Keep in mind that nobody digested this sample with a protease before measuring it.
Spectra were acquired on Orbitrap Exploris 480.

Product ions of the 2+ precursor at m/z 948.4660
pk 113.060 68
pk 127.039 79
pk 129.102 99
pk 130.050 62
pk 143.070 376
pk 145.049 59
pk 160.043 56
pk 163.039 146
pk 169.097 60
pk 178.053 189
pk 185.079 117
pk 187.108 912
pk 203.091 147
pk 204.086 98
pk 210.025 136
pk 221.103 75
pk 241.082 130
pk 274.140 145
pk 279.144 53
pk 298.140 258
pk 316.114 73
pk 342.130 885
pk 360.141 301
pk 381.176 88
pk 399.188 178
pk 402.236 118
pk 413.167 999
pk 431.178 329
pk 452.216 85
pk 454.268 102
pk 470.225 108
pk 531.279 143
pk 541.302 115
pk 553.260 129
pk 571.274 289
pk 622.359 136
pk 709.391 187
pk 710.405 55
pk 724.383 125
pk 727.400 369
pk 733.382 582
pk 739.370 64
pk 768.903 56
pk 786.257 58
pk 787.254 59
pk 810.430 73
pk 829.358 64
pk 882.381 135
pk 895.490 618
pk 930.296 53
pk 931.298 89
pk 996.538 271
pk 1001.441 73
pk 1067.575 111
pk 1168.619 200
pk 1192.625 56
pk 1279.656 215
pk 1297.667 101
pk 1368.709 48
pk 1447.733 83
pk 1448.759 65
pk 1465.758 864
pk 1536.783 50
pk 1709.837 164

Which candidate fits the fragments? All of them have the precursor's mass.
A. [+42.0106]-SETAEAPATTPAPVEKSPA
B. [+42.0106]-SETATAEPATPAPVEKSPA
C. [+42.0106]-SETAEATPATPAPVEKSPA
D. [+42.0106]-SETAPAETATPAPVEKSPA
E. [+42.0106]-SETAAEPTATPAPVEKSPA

Best fit: D
Count the b and y ions that match: 17 for A, 18 for B, 18 for C, 21 for D and 19 for E.

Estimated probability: 0.99
Ions assigned:
  187.108 y2
  274.140 y3
  402.236 y4
  531.279 y5
  727.400 y7
  895.490 y9
  996.538 y10
  1067.575 y11
  1168.619 y12
  1297.667 y13
  1368.709 y14
  1465.758 y15
  733.382 y15(2+)
  1536.783 y16
  768.903 y16(2+)
  130.050 b1
  360.141 b3
  431.178 b4
  829.358 b8
  1001.441 b10
  1709.837 b17
  169.097 y2-H2O
  709.391 y7-H2O
  1279.656 y13-H2O
  1447.733 y15-H2O
  724.383 y15-H2O(2+)
  241.082 b2-H2O
  342.130 b3-H2O
  413.167 b4-H2O
  882.381 b9-H2O
  298.140 internal-PAE
  399.188 internal-ETAP
  454.268 internal-PVEK
  470.225 internal-PAETA
  541.302 internal-PVEKS
  571.274 internal-PAETAT
  622.359 internal-PAPVEK